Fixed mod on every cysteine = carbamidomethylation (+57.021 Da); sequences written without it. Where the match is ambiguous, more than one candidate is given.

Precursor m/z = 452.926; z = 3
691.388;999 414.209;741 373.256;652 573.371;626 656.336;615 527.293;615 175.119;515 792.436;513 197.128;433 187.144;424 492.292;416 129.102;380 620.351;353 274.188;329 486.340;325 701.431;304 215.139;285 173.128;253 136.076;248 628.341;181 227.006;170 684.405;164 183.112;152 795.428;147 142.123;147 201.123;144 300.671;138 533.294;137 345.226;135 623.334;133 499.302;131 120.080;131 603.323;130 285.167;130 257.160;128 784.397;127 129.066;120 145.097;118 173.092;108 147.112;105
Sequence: RQELEQSLVVR
Conf.: confident, 99%
Modified residues: none
Molecular formula: C57H101N19O19
Monoisotopic mass: 1355.7521 Da
Protein: SWI/SNF-related matrix-associated actin-dependent regulator of chromatin subfamily D member 3 (SMARCD3, Q6STE5)
Species: Homo sapiens
Order not shown by the fragments: R1-Q2
Assigned peaks: b3 (414.209) | y3 (373.256) | y5 (573.371) | b5 (656.336) | b4 (527.293) | y1 (175.119) | y2 (274.188) | y4 (486.340) | y6 (701.431) | internal SL-CO (173.128) | a5 (628.341) | y6-NH3 (684.405) | internal SL-H2O (183.112) | internal SL (201.123) | a4 (499.302) | b2 (285.167) | y2-NH3 (257.160) | b6 (784.397)

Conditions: organism=Homo sapiens. Proteins were proteolysed with trypsin. Instrument used: Orbitrap Exploris 480. Fragmentation used: HCD.